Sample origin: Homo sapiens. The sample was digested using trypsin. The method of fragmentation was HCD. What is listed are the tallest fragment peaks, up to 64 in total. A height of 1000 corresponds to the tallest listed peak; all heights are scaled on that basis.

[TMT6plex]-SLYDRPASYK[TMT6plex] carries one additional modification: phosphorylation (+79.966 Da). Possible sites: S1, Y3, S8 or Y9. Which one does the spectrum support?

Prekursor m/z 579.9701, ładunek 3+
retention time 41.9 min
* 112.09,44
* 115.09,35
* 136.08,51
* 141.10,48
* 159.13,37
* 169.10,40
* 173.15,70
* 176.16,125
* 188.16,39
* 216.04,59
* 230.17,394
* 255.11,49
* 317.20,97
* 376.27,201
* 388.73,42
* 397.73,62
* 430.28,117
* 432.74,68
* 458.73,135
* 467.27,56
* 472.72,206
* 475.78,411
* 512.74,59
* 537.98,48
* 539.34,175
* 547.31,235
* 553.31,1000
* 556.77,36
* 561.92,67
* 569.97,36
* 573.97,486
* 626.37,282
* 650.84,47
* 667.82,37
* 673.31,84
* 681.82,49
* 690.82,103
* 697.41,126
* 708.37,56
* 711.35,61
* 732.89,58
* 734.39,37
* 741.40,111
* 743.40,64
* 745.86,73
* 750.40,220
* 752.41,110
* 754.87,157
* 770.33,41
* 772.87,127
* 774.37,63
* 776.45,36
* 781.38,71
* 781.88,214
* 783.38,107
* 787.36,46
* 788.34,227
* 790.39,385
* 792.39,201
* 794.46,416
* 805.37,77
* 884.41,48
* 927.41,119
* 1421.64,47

ion(s): b1 at 317.20, b2 at 430.28 and y9²⁺ at 711.35 | fits: Y3 | does not fit: S1. Modification at Y3 explains y6²⁺ at 475.78, y3 at 626.37 and y5 at 794.46; modification at S8 does not. The signal assigned to y6²⁺ at 475.78, y3 at 626.37 and y5 at 794.46 is compatible with Y3 and not with Y9. Y3 is the modified position, so the peptide reads [TMT6plex]-SLY[Phospho]DRPASYK[TMT6plex].

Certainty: firm
Peak assignments:
- 112.09: Imm-R-NH3
- 136.08: Imm-Y
- 141.10: internal PA-CO
- 169.10: internal PA
- 216.04: Imm-Y(ph)
- 230.17: cleaved tag
- 317.20: b1
- 376.27: y1
- 388.73: y5-H2O²⁺
- 397.73: y5²⁺
- 430.28: b2
- 467.27: y6-NH3²⁺
- 472.72: b5²⁺
- 475.78: y6²⁺
- 512.74: b6-NH3²⁺
- 539.34: y2
- 547.31: precursor-H3PO4³⁺
- 556.77: b7²⁺
- 573.97: precursor-H2O³⁺
- 626.37: y3
- 673.31: b3
- 681.82: b9²⁺
- 697.41: y4
- 711.35: y9²⁺
- 770.33: b4-H2O
- 776.45: y5-H2O
- 788.34: b4
- 794.46: y5
- 927.41: b5-NH3